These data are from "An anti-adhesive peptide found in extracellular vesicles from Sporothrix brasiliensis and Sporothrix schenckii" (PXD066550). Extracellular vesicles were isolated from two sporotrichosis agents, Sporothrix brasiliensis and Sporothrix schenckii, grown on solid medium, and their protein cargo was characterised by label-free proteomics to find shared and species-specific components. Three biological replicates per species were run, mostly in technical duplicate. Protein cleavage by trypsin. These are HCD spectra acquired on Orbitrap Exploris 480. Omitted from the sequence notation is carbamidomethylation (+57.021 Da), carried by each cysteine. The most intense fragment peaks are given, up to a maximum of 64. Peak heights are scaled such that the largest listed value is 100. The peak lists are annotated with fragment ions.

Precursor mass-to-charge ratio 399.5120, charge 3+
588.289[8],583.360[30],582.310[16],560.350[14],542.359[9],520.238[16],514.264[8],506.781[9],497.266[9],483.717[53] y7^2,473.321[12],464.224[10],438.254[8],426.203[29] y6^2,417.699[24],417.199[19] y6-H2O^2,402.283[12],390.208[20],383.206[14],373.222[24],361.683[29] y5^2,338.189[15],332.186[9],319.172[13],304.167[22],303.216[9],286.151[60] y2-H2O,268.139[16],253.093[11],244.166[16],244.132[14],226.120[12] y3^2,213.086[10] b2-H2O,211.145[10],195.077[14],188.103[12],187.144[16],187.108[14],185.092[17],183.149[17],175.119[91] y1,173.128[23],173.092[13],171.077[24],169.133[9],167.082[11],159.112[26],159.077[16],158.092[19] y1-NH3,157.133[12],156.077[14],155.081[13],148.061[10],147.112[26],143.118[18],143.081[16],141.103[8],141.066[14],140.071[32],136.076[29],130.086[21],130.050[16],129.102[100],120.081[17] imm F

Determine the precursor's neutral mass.
Using (m/z − 1.00728) × 3, the mass is 1195.514 Da.

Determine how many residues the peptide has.
Residue count: 9.

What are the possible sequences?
{"ETDEDRFER": "firm"}